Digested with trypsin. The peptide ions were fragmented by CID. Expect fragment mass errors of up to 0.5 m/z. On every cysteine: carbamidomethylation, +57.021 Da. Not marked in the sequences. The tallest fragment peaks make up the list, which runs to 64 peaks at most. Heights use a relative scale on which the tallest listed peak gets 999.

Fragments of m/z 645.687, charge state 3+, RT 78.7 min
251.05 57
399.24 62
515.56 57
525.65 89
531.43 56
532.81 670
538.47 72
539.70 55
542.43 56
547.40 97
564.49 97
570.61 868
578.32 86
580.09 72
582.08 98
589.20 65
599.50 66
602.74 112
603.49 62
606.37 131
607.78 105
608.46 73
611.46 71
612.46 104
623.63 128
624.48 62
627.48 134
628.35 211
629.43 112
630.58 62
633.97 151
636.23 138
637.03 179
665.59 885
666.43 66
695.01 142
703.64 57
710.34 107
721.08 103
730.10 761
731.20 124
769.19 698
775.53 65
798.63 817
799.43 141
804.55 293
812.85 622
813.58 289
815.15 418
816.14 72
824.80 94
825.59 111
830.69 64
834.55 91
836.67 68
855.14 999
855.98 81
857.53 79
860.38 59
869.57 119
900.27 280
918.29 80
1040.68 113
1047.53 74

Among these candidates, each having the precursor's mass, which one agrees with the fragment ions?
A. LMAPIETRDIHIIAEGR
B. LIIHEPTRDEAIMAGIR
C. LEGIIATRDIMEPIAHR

The answer is B.

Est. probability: 0.99
Peak labels:
547.40	y5
860.38	y8
665.59	y12^2
730.10	y13^2
798.63	y14^2
532.81	y14^3
855.14	y15^2
570.61	y15^3
606.37	b5
804.55	b7
538.47	b9^2
602.74	b10^2
695.01	b12^2
824.80	b15^2
399.24	y4-17
721.08	y13-18^2